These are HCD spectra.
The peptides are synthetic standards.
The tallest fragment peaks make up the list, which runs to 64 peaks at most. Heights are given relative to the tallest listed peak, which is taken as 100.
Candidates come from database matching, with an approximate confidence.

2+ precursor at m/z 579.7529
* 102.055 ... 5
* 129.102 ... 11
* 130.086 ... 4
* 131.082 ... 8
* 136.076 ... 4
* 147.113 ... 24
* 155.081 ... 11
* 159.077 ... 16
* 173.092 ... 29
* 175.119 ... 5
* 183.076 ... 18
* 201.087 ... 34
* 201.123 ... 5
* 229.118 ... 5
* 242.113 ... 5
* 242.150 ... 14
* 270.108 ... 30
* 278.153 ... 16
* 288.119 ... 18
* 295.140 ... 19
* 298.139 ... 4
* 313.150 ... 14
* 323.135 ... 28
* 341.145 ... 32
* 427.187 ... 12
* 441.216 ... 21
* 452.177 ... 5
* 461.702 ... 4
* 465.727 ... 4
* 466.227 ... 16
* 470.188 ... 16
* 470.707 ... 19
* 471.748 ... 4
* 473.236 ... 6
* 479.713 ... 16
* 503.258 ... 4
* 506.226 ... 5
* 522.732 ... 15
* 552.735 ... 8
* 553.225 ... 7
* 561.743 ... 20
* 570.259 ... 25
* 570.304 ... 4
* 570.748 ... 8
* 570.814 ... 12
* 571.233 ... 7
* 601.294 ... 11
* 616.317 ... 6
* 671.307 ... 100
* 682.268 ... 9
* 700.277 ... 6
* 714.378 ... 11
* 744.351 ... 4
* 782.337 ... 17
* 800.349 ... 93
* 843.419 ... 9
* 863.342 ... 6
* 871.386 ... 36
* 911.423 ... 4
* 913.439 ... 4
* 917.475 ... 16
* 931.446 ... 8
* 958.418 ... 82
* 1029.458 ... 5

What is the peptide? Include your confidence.
EASAETEYMK
Assignment confidence: high

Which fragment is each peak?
{"y1 +K": 147.113, "y2 +M": 278.153, "y3 +Y": 441.216, "y4 +E": 570.259, "y5 +T": 671.307, "y6 +E": 800.349, "y7 +A": 871.386, "y8 +S": 958.418, "y8^2": 479.713, "y9 +A": 1029.458, "b2 +EA": 201.087, "b3 +S": 288.119, "y1-H2O": 129.102, "y1-NH3": 130.086, "y6-H2O": 782.337, "y7-H2O^2": 427.187, "y8-H2O^2": 470.707, "y9-H2O^2": 506.226, "b2-H2O": 183.076, "b3-H2O": 270.108, "b4-H2O": 341.145, "b5-H2O": 470.188, "b7-H2O": 700.277, "b8-H2O": 863.342, "a1": 102.055, "a2": 173.092, "precursor-H2O^2": 570.748, "precursor-NH3^2": 571.233, "internal AS-CO": 131.082, "internal AS": 159.077, "immonium Y": 136.076}

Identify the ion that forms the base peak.
The peak at m/z 671.307 is assigned to y5, which represents the last 5 residues (TEYMK), charge 1+.

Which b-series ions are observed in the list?
b2 and b3.